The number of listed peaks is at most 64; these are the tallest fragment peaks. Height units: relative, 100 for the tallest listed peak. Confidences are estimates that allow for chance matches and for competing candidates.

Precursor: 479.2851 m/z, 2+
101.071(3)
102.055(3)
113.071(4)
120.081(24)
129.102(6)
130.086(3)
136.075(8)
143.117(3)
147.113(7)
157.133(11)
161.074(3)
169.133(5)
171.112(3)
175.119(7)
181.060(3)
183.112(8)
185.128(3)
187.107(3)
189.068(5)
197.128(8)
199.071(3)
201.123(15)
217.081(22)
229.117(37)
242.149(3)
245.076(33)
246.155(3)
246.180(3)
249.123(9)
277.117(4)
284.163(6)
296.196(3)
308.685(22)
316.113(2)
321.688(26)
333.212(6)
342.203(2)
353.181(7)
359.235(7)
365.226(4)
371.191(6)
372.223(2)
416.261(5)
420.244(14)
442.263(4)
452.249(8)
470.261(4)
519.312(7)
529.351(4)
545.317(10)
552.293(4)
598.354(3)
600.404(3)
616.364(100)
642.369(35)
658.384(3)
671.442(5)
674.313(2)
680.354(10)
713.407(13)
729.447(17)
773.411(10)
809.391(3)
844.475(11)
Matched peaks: y(6) at 616.364; b(2) at 229.117; y(6)²⁺ at 308.685; y(7) at 729.447; a(2) at 201.123; y(4) at 420.244; y(8) at 844.475; internal PV at 197.128; y(1) at 147.113; y(5) at 519.312; y(1)-H2O at 129.102; internal PVSS at 371.191; y(3) at 333.212; internal PV-CO at 169.133; internal PVSSV at 470.261; y(7)²⁺ at 365.226; y(6)-H2O at 598.354; internal VS at 187.107; y(2) at 246.180; y(1)-NH3 at 130.086; b(3) at 342.203
Candidate: LDIPVSSVK
Certainty: confident
Molecular formula: C43H76N10O14 | Mass error: +1.5 ppm | Order not fixed by the main ion series: none
Probable second peptide in the scan: DEAPWLAR (2+, m/z 479.24): y(1) at 175.119; b(2) at 245.076; y(2) at 246.155; b(3) at 316.113; y(4) at 545.317; y(5) at 642.369; y(6) at 713.407

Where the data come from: Derived from Marchantia polymorpha. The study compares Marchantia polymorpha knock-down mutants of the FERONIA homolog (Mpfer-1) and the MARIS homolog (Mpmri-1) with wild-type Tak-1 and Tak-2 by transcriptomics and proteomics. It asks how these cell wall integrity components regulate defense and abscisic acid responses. Sample details: run type: fraction series; material: thallus with rhizoids; pooled conditions: Tak-1, Tak-2, Mpfer-1, Mpmri-1; extract: strong cation exchange fractionation; fraction: SCX fraction 6. Digestion: trypsin. Mass spectrometer Q Exactive Plus, fragmentation HCD.